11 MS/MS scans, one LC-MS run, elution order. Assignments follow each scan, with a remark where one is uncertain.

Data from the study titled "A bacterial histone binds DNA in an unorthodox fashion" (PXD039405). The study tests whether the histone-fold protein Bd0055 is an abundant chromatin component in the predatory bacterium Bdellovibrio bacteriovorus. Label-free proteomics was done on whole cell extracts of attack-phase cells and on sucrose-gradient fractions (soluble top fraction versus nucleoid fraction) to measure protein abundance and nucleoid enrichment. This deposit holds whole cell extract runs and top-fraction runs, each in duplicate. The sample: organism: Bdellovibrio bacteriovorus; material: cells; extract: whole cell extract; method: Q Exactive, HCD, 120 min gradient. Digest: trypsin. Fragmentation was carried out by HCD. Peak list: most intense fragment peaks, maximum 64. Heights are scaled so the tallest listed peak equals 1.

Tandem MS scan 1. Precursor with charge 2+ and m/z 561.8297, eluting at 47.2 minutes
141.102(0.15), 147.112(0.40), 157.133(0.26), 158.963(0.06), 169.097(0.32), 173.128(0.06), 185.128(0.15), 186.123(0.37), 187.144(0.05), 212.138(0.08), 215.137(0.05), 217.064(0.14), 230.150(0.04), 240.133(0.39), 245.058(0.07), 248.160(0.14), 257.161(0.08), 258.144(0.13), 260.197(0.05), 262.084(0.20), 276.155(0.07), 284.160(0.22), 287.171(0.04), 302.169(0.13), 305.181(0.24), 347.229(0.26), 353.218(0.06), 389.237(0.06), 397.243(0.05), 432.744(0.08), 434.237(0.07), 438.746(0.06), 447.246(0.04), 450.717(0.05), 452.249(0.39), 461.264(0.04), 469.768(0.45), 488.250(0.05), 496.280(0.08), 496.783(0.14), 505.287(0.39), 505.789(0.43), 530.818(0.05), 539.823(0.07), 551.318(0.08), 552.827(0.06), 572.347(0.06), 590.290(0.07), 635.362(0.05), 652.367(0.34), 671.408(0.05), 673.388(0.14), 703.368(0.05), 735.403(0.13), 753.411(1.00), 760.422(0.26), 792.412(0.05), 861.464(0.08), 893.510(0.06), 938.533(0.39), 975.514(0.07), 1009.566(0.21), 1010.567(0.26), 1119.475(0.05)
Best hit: IAK[+57.0215]TTVFGTK (strong)
Precursor error: +0.3 ppm
Fragment ions: 753.411 = y7; 469.768 = y8++; 505.789 = y9++ 13C; 147.112 = y1; 505.287 = y9++; 938.533 = y8; 452.249 = y4; 652.367 = y6; 1010.567 = y9 13C; 157.133 = a2; 305.181 = y3; 284.160 = internal TTV-H2O; 1009.566 = y9; 185.128 = b2; 248.160 = y2; 735.403 = y7-H2O; 302.169 = internal TTV; 496.280 = y9-H2O++; 257.161 = internal AK[+57.0215]; 551.318 = y5; 434.237 = y4-H2O; 552.827 = precursor-H2O++; 353.218 = b3-NH3; 671.408 = b6; 230.150 = y2-H2O; 287.171 = y3-H2O

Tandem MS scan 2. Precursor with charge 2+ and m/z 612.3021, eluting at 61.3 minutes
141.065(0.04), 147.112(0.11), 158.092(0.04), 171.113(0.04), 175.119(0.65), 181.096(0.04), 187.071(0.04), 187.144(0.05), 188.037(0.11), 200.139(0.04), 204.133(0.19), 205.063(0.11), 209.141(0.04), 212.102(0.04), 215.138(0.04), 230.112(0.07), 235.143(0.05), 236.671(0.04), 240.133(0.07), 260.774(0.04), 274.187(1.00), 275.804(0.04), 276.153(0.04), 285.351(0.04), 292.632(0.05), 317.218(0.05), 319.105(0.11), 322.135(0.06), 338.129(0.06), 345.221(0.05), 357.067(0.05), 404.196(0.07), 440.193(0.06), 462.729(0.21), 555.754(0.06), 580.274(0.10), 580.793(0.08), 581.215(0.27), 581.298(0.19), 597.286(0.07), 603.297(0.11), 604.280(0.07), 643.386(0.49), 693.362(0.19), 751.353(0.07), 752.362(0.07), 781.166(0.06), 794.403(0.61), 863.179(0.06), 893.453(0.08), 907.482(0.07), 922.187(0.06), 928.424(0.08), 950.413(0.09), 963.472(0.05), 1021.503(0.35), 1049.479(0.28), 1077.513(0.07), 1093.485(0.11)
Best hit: IGEGSDVAQAVR, carrying a sodium ion in place of a proton (+21.982 Da) at an undetermined site (strong)
Taxon: Bdellovibrio bacteriovorus
Fragment ions: 274.187 = y2; 175.119 = y1; 643.386 = y6; 1049.479 = b11; 581.215 = b6; 603.297 = precursor-H2O++; 1093.485 = y11-NH3; 950.413 = b10; 555.754 = y11++; 322.135 = b3; 345.221 = y3; 171.113 = b2; 158.092 = y1-NH3

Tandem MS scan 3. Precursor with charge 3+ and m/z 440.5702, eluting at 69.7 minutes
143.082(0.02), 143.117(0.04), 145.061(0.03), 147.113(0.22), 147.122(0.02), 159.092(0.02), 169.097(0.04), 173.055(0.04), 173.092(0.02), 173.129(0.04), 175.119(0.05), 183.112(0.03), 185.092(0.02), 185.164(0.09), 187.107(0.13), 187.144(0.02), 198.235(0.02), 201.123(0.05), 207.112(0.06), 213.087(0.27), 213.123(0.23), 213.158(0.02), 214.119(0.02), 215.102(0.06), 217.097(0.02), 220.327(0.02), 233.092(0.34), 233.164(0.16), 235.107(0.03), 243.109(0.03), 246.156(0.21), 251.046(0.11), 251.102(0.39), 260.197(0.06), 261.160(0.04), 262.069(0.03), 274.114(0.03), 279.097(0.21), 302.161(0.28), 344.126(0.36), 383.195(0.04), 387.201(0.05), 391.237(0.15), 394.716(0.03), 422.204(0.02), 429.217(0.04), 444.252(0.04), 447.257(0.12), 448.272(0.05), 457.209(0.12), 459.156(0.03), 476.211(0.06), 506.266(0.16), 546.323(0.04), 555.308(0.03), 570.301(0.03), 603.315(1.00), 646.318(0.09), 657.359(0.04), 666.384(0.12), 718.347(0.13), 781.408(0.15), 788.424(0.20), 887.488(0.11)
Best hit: GDFIVNQVNK[+58.0055]K (very weak)
Fragment ions: 147.113 = y1; 788.424 = y6; 447.257 = y3; 887.488 = y7; 646.318 = b6; 546.323 = y4; 173.055 = b2; 657.359 = y5-NH3; 444.252 = y7++; 394.716 = y6++; 145.061 = a2

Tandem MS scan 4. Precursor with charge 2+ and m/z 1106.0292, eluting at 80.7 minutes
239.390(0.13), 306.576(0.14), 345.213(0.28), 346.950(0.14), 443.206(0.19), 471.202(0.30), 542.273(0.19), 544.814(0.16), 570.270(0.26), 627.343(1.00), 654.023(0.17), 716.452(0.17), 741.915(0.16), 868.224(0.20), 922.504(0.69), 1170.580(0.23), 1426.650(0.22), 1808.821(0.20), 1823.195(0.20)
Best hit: GEFHVTLEQSC[+57.0215]PPTPGQPTK as its M+1 isotope (strong)
Taxon: Bdellovibrio bacteriovorus
Fragment ions: 627.343 = y6; 922.504 = y9; 471.202 = b4; 345.213 = y3; 570.270 = b5; 1426.650 = y13; 443.206 = a4; 542.273 = a5

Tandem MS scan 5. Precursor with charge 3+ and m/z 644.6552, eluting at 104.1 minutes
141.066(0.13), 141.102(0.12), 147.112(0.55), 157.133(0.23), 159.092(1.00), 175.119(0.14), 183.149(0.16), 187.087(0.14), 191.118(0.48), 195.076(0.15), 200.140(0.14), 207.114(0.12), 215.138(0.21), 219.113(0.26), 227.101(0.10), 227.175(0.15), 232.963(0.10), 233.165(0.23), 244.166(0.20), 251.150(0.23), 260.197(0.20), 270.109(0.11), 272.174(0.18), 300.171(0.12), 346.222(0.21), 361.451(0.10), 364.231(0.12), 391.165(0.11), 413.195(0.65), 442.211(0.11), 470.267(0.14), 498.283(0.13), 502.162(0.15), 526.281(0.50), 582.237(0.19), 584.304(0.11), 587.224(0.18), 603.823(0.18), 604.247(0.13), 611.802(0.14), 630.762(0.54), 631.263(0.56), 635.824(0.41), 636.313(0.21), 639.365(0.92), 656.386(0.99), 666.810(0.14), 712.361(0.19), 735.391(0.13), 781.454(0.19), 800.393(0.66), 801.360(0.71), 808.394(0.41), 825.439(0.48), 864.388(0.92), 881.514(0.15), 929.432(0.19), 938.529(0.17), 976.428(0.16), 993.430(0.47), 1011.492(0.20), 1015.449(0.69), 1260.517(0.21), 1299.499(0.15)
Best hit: FQHLIWLEGGNNDM[+15.9949]IK as its M+1 isotope (very strong)
Taxon: Bdellovibrio bacteriovorus
Fragment ions: 159.092 = imm W; 639.365 = b5; 864.388 = y8; 800.393 = y8-CH4SO; 413.195 = b3; 147.112 = y1; 526.281 = b4; 825.439 = b6; 993.430 = y9; 636.313 = y5; 260.197 = y2; 929.432 = y9-CH4SO; 938.529 = b7; 498.283 = a4

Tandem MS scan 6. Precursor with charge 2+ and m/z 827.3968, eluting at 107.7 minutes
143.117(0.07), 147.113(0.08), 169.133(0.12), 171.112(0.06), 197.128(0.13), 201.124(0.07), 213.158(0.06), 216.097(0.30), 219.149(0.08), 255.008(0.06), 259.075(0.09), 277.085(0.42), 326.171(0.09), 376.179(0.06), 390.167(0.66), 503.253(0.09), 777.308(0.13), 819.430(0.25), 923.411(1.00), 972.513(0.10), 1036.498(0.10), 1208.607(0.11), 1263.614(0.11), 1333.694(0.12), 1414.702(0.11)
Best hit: M[+15.9949]EILNIPGYTENDK as its M+1 isotope (very strong)
Taxon: Bdellovibrio bacteriovorus
Fragment ions: 923.411 = y8; 390.167 = b3; 277.085 = b2; 1263.614 = y11; 1036.498 = y9; 326.171 = b3-CH4SO; 503.253 = b4; 259.075 = b2-H2O; 147.113 = y1; 376.179 = y3

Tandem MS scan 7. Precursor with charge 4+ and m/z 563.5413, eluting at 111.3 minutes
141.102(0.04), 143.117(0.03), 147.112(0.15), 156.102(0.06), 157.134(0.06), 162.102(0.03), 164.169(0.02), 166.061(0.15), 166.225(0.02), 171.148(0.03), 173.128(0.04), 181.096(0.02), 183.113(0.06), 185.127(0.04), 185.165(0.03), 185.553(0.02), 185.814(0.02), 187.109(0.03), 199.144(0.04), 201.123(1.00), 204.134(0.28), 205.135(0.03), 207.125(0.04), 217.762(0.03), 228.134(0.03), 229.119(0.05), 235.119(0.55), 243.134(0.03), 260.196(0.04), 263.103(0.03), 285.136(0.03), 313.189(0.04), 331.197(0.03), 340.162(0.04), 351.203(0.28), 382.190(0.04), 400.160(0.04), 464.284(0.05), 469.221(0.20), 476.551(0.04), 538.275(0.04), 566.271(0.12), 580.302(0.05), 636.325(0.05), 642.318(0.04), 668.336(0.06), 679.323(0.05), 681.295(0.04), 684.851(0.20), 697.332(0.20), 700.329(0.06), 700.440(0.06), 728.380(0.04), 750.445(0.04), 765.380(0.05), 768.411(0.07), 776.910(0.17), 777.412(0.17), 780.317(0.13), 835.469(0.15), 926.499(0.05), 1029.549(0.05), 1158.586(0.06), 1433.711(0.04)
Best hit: DIPHFSPPTVEGHSGNLIFGK as its M+2 isotope (very strong)
Fragment ions: 201.123 = a2; 235.119 = internal PH; 204.134 = y2; 351.203 = y3; 469.221 = internal PHFS; 697.332 = b6; 777.412 = y15++ 13C; 776.910 = y15++; 835.469 = y8; 147.112 = y1; 566.271 = internal PHFSP; 1158.586 = y11; 1029.549 = y10; 679.323 = b6-H2O; 464.284 = y4; 229.119 = b2; 728.380 = y14++; 207.125 = internal PH-CO; 382.190 = internal PHF; 340.162 = b6-H2O++; 187.109 = y2-NH3; 205.135 = y2 13C; 228.134 = internal NL; 285.136 = internal HF

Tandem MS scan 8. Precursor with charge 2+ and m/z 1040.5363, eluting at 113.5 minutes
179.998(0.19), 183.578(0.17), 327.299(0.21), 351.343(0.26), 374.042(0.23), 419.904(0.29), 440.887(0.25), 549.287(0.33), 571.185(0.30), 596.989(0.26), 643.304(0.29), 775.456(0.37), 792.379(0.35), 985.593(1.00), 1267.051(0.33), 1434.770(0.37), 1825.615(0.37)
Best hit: LGNGTTTNSM[+15.9949]TPILIDSSIK as its M+1 isotope (weak)
Fragment ions: 985.593 = y9; 1434.770 = y13; 775.456 = y7; 549.287 = y5

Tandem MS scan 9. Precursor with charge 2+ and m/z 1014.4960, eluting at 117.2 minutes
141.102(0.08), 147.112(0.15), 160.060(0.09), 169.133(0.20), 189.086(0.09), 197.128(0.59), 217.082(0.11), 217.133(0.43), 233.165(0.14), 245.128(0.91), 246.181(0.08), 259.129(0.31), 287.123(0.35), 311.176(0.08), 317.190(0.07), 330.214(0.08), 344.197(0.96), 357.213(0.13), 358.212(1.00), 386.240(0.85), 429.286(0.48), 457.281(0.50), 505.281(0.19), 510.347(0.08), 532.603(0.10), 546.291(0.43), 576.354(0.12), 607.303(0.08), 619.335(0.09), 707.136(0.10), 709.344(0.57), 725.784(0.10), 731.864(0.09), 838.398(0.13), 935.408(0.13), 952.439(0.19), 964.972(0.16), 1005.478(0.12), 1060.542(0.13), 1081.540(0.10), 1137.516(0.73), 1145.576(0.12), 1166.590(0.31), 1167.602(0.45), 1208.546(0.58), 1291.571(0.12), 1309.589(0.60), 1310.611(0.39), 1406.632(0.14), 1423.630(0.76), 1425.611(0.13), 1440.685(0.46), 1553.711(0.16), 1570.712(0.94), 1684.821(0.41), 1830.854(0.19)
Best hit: VPFIFNTAGQNEYGDQVK as its M+1 isotope (very strong)
Taxon: Bdellovibrio bacteriovorus
Fragment ions: 358.212 = internal PFI; 344.197 = b3; 1570.712 = y14; 245.128 = internal PF; 1423.630 = y13; 1137.516 = y10; 1309.589 = y12; 197.128 = b2; 1208.546 = y11; 709.344 = y6; 457.281 = b4; 429.286 = a4; 546.291 = y5; 217.133 = internal PF-CO; 169.133 = a2; 505.281 = internal PFIF; 1830.854 = y16; 952.439 = y8; 1553.711 = y14-NH3; 147.112 = y1; 1406.632 = y13-NH3; 357.213 = y3-NH3; 935.408 = y8-NH3; 838.398 = y7; 1005.478 = precursor-NH3++; 1291.571 = y12-H2O; 246.181 = y2

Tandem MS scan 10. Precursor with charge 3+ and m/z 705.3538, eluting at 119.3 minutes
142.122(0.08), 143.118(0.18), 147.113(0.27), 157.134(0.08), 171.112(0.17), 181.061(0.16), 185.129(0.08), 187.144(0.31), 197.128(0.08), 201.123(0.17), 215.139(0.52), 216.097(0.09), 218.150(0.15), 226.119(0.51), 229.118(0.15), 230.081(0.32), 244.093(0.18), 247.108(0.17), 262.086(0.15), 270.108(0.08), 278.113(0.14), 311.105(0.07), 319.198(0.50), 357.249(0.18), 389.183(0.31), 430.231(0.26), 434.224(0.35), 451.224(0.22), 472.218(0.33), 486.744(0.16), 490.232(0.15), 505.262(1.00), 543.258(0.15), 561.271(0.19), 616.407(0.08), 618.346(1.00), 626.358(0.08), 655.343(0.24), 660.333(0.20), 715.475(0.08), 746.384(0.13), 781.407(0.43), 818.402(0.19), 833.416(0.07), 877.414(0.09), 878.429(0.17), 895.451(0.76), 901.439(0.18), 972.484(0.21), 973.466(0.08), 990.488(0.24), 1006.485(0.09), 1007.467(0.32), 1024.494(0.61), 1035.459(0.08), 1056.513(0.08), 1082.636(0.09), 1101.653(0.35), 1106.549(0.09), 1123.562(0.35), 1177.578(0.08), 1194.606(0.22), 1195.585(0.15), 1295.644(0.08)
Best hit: ITSQPQYTAVENYIADTAK as its M+1 isotope (very strong)
Taxon: Bdellovibrio bacteriovorus
Fragment ions: 505.262 = y5; 618.346 = y6; 895.451 = y8; 1024.494 = y9; 215.139 = b2; 226.119 = internal QP; 319.198 = y3; 781.407 = y7; 434.224 = y4; 1123.562 = y10; 1007.467 = y9-NH3; 187.144 = a2; 389.183 = internal PQY; 147.113 = y1; 430.231 = b4; 655.343 = b6; 990.488 = b9; 1194.606 = y11; 972.484 = b9-H2O; 660.333 = internal PQYTAV; 818.402 = b7; 901.439 = b8-H2O; 143.118 = internal AV-CO; 244.093 = internal EN; 171.112 = internal AV; 878.429 = y8-NH3; 201.123 = y2-NH3; 218.150 = y2; 490.232 = internal PQYT; 229.118 = internal VE; 278.113 = internal NY; 216.097 = internal SQ; 1006.485 = y9-H2O; 197.128 = b2-H2O; 1177.578 = y11-NH3; 973.466 = b9-NH3; 1295.644 = y12; 185.129 = internal IA; 157.134 = internal IA-CO; 833.416 = y15-H2O++

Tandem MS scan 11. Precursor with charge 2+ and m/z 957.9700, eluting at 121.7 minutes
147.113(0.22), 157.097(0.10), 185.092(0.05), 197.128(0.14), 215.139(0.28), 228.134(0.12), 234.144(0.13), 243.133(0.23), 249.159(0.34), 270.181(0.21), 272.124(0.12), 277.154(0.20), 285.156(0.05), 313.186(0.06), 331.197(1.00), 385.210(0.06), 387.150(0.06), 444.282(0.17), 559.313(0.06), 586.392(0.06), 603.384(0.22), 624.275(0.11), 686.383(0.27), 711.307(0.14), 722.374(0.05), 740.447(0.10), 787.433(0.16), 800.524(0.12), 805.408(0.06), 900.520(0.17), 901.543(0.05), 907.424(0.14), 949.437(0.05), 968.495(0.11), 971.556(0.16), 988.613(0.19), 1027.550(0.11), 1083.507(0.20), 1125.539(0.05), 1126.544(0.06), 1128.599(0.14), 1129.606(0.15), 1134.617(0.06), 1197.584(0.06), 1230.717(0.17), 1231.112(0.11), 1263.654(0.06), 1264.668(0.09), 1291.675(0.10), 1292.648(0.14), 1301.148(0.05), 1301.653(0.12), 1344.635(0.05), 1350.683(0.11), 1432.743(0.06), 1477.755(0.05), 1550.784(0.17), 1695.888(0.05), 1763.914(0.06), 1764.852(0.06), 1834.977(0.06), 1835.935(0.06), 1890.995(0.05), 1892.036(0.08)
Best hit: GVLETAM[+15.9949]LDIMYDIPSK as its M+3 isotope (moderate); alternatively GVLETAMLDIM[+15.9949]YDIPSK as its M+3 isotope (very weak)
Same sequence; the site is what is uncertain.
Taxon: Bdellovibrio bacteriovorus
Fragment ions, assuming the first: 331.197 = y3; 147.113 = y1; 270.181 = b3; 444.282 = y4; 234.144 = y2; 157.097 = b2; 559.313 = y5; 313.186 = y3-H2O; 722.374 = y6